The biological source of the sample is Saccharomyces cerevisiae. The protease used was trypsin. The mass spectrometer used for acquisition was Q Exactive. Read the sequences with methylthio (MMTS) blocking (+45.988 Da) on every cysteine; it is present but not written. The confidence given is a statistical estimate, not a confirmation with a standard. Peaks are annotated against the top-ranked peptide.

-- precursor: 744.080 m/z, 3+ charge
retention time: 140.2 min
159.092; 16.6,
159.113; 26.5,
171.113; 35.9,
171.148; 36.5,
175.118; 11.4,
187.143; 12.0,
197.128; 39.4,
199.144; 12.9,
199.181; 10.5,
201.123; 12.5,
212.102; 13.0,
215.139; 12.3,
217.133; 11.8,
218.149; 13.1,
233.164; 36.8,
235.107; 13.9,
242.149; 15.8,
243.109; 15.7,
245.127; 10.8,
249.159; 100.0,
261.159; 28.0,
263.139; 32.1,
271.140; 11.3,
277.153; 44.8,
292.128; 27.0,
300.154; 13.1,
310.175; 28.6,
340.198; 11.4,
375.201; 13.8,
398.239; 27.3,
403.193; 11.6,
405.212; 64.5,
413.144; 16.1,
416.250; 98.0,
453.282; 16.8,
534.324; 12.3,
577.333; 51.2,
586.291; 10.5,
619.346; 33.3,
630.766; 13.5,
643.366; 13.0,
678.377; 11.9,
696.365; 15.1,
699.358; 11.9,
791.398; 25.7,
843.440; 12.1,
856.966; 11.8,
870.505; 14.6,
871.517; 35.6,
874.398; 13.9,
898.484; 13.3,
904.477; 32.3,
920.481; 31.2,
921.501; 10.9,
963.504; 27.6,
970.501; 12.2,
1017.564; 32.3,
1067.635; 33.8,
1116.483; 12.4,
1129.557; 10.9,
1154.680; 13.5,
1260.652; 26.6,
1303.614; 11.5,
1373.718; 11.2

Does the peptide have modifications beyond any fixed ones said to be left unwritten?
Modifications to report: none.

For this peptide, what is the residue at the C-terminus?
K, lysine.

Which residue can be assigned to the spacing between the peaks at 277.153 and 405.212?
It works out to 128.059, which fits glutamine (Q) (residue mass 128.059).

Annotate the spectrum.
218.149 y2 +AK; 416.250 y4 +PT; 643.366 y6 +NI; 870.505 y8 +NI; 1017.564 y9 +F; 1260.652 y11 +NE; 1373.718 y12 +L; 856.966 y15 2+ +PNK; 277.153 b2 +LY; 405.212 b3 +Q; 201.123 y2-NH3; 398.239 y4-H2O; 678.377 y12-H2O 2+; 249.159 a2; 340.198 internal PNK; 375.201 internal FNI; 453.282 internal LPNK; 696.365 internal PNKLNE

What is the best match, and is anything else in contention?
LYQLPNKLNEFNINIPTAK
Chance of being right: 99%

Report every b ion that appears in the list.
b2 and b3.

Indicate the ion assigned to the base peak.
The m/z 249.159 peak is a2, meaning the first 2 residues (LY), charge 1+, minus CO.